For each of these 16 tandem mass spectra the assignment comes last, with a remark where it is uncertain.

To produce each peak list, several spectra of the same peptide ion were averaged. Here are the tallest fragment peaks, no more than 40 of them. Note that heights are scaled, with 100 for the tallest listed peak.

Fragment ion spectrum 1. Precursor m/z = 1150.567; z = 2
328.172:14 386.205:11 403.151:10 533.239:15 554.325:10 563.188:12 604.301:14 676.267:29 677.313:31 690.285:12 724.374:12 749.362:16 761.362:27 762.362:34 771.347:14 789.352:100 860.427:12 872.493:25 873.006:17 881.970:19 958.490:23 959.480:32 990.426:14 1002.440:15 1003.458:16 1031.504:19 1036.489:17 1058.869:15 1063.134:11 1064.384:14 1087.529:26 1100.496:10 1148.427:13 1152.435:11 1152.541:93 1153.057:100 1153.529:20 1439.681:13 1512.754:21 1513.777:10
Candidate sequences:
1) IDGVMC[+57.0215]IPDLVEPLAAQSDTR, probable
Monoisotopic mass: 2299.1188 Da | Bonds covered: 7 of 20
Assignments: b6 = 676.267, y6 = 677.313, a7 = 761.362, b7-H2O = 771.347, b7 = 789.352, y9 = 958.490, y19++ = 1036.489, y10 = 1087.529, b13 = 1439.681

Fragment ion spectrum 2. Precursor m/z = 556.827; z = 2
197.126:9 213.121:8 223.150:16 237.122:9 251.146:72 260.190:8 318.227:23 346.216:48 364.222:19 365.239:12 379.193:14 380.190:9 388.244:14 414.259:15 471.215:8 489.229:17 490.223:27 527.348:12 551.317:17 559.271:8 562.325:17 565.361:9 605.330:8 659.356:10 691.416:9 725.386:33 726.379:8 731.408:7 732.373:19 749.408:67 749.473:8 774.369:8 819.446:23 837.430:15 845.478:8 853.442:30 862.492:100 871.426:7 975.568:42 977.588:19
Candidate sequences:
1) HLLPTYQLK, confident
Monoisotopic mass: 1111.6390 Da | Bonds covered: 6 of 8
Assignments: a2 = 223.150, b2 = 251.146, y2 = 260.190, b3-H2O = 346.216, b3 = 364.222, y3 = 388.244, PTYQ internal = 490.223, y4 = 551.317, b5 = 562.325, b6 = 725.386, b6 13C = 726.379, y6-H2O = 731.408, y6-NH3 = 732.373, y6 = 749.408, b7 = 853.442, y7 = 862.492, y8 = 975.568

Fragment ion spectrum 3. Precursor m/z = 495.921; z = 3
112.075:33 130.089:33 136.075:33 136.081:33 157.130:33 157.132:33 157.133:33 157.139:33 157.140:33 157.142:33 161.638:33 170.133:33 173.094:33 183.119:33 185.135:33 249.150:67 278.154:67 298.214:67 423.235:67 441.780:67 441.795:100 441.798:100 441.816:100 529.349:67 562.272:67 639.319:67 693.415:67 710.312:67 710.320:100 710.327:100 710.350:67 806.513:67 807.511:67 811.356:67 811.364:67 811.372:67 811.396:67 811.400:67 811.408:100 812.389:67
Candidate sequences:
1) LADLYVTADTFEK, probable
Monoisotopic mass: 1484.7399 Da | Bonds covered: 5 of 12
Assignments: y1-NH3 = 130.089, imm. Y = 136.075, a2 = 157.133, b2 = 185.135, y3 = 423.235, y5 = 639.319, y6 = 710.327, y7 = 811.372

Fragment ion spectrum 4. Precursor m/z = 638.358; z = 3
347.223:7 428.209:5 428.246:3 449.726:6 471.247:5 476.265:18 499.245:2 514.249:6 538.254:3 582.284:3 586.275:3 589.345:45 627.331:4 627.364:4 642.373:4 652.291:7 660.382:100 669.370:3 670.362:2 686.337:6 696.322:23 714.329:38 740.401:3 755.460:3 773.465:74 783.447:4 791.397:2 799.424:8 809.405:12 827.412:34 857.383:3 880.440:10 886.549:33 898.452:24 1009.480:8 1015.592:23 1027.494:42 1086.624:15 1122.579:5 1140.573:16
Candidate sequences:
1) LGAGEAGTGIAELIALEISK, confident
Monoisotopic mass: 1912.0517 Da | Bonds covered: 11 of 19 | Source protein: NADP-dependent malic enzyme, chloroplastic (MOD1, P16243)
Assignments: y3 = 347.223, b5 = 428.209, a6 = 471.247, y4 = 476.265, b6 = 499.245, b7-H2O = 538.254, y5 = 589.345, y6-H2O = 642.373, y6 = 660.382, a9 = 686.337, b9-H2O = 696.322, b9 = 714.329, y7-H2O = 755.460, y7 = 773.465, y16-NH3++ = 799.424, b10-H2O = 809.405, b10 = 827.412, b11-H2O = 880.440, y8 = 886.549, b11 = 898.452, b12-H2O = 1009.480, y9 = 1015.592, b12 = 1027.494, y10 = 1086.624, b13 = 1140.573

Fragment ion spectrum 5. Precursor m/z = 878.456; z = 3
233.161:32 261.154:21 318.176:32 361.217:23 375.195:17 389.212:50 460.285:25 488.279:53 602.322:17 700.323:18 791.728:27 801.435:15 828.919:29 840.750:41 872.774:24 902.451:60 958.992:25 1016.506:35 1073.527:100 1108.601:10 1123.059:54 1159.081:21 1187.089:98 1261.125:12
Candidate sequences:
1) LFGAVNDIFC[+57.0215]LFQGHIENIANLK, probable
Monoisotopic mass: 2632.3472 Da | Bonds covered: 11 of 22
Assignments: a2 = 233.161, b2 = 261.154, b3 = 318.176, a4 = 361.217, FGAV internal = 375.195, b4 = 389.212, a5 = 460.285, b5 = 488.279, b6 = 602.322, b7-NH3 = 700.323, y21+++ = 791.728, y7 = 801.435, y14++ = 828.919, y22+++ = 840.750, p-NH3+++ = 872.774, y15++ = 902.451, y16++ = 958.992, y17++ = 1016.506, y18++ = 1073.527, y10 = 1108.601, y19++ = 1123.059, y21++ = 1187.089

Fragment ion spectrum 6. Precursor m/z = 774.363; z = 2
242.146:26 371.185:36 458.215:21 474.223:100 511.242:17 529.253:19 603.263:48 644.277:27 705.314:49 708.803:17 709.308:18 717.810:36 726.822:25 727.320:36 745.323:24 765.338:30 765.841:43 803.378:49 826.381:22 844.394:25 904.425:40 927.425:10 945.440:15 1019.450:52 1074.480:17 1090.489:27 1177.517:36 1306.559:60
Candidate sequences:
1) IQESADTVTEPDSR, confident
Monoisotopic mass: 1546.7111 Da | Bonds covered: 10 of 13
Assignments: b2 = 242.146, b3 = 371.185, b4 = 458.215, y4 = 474.223, b5-H2O = 511.242, b5 = 529.253, y5 = 603.263, b6 = 644.277, y13-H2O++ = 708.803, y13-H2O++ 13C = 709.308, y13++ = 717.810, b7-H2O = 727.320, b7 = 745.323, p-H2O++ = 765.338, p-NH3++ = 765.841, y7 = 803.378, b8-H2O = 826.381, b8 = 844.394, y8 = 904.425, b9-H2O = 927.425, b9 = 945.440, y9 = 1019.450, b10 = 1074.480, y10 = 1090.489, y11 = 1177.517, y12 = 1306.559

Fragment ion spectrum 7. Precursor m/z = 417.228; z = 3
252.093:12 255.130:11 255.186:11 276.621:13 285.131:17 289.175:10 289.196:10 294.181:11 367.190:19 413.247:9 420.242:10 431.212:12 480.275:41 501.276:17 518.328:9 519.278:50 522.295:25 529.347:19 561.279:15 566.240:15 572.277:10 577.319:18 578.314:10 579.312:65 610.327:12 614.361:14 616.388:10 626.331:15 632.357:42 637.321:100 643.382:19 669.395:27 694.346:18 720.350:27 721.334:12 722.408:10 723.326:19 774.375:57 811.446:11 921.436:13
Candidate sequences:
1) KLSFHDFISR, confident
Monoisotopic mass: 1248.6615 Da | Bonds covered: 5 of 9
Assignments: y4 = 522.295, y9++ = 561.279, y5 = 637.321, y6 = 774.375, y7 = 921.436

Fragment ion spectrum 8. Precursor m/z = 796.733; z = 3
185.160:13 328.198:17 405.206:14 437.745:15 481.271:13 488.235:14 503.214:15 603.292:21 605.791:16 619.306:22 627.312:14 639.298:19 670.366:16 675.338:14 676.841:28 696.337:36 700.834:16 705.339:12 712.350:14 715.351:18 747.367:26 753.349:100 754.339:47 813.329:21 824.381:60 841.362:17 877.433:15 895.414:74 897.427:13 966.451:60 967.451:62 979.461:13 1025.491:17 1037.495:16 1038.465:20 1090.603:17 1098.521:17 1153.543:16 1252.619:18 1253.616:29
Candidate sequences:
1) IVYSSSPYGAAGVVAAAAGGSTFER, probable
Monoisotopic mass: 2387.1757 Da | Bonds covered: 11 of 24
Assignments: a2 = 185.160, b6-H2O = 619.306, y5 = 639.298, y6 = 696.337, y7 = 753.349, y8 = 824.381, y9-H2O = 877.433, y9 = 895.414, b8 = 897.427, y10 = 966.451, y10 13C = 967.451, b10 = 1025.491, y11 = 1037.495, b12 = 1153.543, b13 = 1252.619

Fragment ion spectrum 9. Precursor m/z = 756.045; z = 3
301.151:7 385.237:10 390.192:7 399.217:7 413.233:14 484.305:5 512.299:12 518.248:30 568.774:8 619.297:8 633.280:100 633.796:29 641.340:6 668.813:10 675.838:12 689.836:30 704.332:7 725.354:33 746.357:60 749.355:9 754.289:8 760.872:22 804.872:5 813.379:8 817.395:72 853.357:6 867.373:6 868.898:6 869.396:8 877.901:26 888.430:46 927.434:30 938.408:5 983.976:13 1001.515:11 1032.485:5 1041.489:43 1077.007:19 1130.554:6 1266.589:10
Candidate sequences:
1) LADLVEQHTEELAALDGADAGK, confident
Monoisotopic mass: 2265.1125 Da | Bonds covered: 15 of 21
Assignments: a4 = 385.237, y4 = 390.192, ADLV internal = 399.217, b4 = 413.233, a5 = 484.305, b5 = 512.299, y6 = 518.248, b10++ = 568.774, y7 = 633.280, b6 = 641.340, b12++ = 689.836, b13++ = 725.354, y8 = 746.357, y15++ = 749.355, b14++ = 760.872, y16-NH3++ = 804.872, y16++ = 813.379, y9 = 817.395, y17-H2O++ = 868.898, y17-NH3++ = 869.396, y17++ = 877.901, y10 = 888.430, y18++ = 927.434, y19++ = 983.976, y11 = 1001.515, y20-H2O++ = 1032.485, y20++ = 1041.489, y21++ = 1077.007, y12 = 1130.554

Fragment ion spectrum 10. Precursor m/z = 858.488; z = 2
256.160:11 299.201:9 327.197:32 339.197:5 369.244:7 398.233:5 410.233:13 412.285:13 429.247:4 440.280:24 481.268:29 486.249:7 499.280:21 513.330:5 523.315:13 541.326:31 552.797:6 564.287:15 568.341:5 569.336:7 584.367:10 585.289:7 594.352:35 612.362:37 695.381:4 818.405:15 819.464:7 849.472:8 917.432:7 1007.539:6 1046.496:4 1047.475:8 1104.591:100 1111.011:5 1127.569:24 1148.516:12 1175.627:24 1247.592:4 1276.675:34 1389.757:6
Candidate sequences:
1) LAAAITAPSTGEFLVVR, probable
Monoisotopic mass: 1714.9618 Da | Bonds covered: 7 of 16
Assignments: b3 = 256.160, a4 = 299.201, b4 = 327.197, a5 = 412.285, b5 = 440.280, a6 = 513.330, b6-H2O = 523.315, b6 = 541.326, y10++ = 552.797, a7 = 584.367, b7-H2O = 594.352, b7 = 612.362, y13++ = 695.381, y7 = 819.464, p-H2O++ = 849.472, y9 = 1007.539, y10 = 1104.591, y11 = 1175.627, y12 = 1276.675, y13 = 1389.757

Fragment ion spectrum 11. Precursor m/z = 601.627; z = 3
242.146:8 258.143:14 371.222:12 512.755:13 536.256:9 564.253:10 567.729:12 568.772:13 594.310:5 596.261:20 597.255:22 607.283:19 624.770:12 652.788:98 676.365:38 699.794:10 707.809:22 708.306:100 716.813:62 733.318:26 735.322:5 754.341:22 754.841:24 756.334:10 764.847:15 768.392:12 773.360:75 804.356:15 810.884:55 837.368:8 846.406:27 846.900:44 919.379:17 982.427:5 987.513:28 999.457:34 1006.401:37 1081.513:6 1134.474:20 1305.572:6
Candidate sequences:
1) GTVLQGLQSDAHYEER, confident
Monoisotopic mass: 1801.8595 Da | Bonds covered: 9 of 15
Assignments: LQ internal = 242.146, b3 = 258.143, b4 = 371.222, y9++ = 567.729, y4 = 596.261, y11++ = 652.788, y12-H2O++ = 707.809, y12-NH3++ = 708.306, y12++ = 716.813, y5 = 733.318, y13-NH3++ = 764.847, y13++ = 773.360, y6 = 804.356, y7 = 919.379, y8 = 1006.401, y9 = 1134.474

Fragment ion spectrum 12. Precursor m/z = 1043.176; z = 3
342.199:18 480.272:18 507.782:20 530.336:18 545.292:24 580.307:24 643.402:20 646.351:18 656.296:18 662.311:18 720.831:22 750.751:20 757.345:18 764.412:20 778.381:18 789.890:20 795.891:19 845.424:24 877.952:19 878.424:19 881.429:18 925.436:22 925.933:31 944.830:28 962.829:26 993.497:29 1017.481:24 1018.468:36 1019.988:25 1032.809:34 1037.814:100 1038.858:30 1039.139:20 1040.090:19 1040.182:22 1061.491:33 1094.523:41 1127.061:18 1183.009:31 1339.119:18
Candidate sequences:
1) HHGVLISAVQLC[+57.0215]MELC[+57.0215]NASNEALEYLR, possible
Assignments: y4 = 580.307, y6 = 764.412, b18++ = 1017.481, y9 = 1094.523, b24++ = 1339.119

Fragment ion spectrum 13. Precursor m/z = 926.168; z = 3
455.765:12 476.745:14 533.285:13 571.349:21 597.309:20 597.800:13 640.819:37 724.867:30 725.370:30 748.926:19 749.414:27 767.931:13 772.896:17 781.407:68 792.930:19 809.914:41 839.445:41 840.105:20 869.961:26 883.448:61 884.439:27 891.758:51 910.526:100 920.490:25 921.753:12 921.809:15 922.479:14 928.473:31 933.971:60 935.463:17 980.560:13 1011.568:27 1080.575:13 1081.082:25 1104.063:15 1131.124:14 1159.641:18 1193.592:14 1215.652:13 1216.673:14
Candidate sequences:
1) HVVHVHQNLESPALGFTPLEPSVLR, probable
Monoisotopic mass: 2775.4820 Da | Bonds covered: 8 of 24
Assignments: y8++ = 455.765, y5 = 571.349, b10++ = 597.309, b10++ 13C = 597.800, b11++ = 640.819, b13++ = 724.867, b13++ 13C = 725.370, y14++ = 748.926, b14-NH3++ = 772.896, b14++ = 781.407, b15++ = 809.914, b16++ = 883.448, y8 = 910.526, p-NH3+++ = 920.490, b17++ = 933.971, y9 = 1011.568, b10 = 1193.592, y11 = 1215.652, y11 13C = 1216.673

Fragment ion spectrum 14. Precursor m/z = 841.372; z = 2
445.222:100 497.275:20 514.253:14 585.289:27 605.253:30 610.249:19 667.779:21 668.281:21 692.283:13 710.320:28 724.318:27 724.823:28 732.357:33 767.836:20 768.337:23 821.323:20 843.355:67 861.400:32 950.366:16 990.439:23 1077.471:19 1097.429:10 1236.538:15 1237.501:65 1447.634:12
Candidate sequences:
1) KEQQAFEESC[+57.0215]PISE, confident
Monoisotopic mass: 1680.7301 Da | Bonds covered: 10 of 13
Assignments: y4 = 445.222, b4 = 514.253, b5 = 585.289, y5 = 605.253, b10-H2O++ = 610.249, b11++ = 667.779, b11++ 13C = 668.281, y6 = 692.283, b12++ = 724.318, b12++ 13C = 724.823, b6 = 732.357, b13++ = 767.836, b13++ 13C = 768.337, y7 = 821.323, b7 = 861.400, y8 = 950.366, b8 = 990.439, b9 = 1077.471, y9 = 1097.429, b10 = 1237.501, b12 = 1447.634

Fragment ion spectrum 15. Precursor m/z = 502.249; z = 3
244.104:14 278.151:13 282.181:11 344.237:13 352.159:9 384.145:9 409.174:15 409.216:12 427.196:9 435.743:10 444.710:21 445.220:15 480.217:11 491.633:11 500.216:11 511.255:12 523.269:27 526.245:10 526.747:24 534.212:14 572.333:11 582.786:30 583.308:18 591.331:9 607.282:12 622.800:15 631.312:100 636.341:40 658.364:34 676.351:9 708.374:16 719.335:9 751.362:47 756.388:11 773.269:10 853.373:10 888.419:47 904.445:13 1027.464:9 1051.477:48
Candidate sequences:
1) GWPLYHDLNAYR, confident
Monoisotopic mass: 1503.7259 Da | Bonds covered: 7 of 11
Assignments: b2 = 244.104, y3 = 409.216, y7++ = 444.710, HDLN internal = 480.217, PLYH internal = 511.255, y8++ = 526.245, y9++ = 582.786, y10-NH3++ = 622.800, y10++ = 631.312, y5 = 636.341, y6 = 751.362, y7 = 888.419, y8 = 1051.477

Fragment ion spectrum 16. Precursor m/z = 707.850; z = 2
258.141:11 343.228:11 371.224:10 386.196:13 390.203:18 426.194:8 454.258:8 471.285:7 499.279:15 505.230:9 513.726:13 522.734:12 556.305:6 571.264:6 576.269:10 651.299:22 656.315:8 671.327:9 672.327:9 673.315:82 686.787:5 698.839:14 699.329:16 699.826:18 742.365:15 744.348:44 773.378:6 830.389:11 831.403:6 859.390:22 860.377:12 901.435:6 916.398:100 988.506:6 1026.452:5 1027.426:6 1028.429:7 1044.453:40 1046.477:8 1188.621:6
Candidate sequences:
1) ISGLQGDAPADSAGR, confident
Monoisotopic mass: 1413.6848 Da | Bonds covered: 10 of 14
Assignments: b3 = 258.141, a4 = 343.228, b4 = 371.224, SGLQ internal = 386.196, y4 = 390.203, a5 = 471.285, b5 = 499.279, y5 = 505.230, y11-H2O++ = 513.726, y11++ = 522.734, b6 = 556.305, y6 = 576.269, y14++ = 651.299, b7 = 671.327, y7 = 673.315, p-H2O++ = 698.839, p-NH3++ = 699.329, p-NH3++ 13C = 699.826, b8 = 742.365, y8 = 744.348, y9 = 859.390, y10 = 916.398, y11-H2O = 1026.452, y11-NH3 = 1027.426, y11-NH3 13C = 1028.429, y11 = 1044.453

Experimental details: The sample was sourced from Zea mays. Ion dissociation was performed by CID.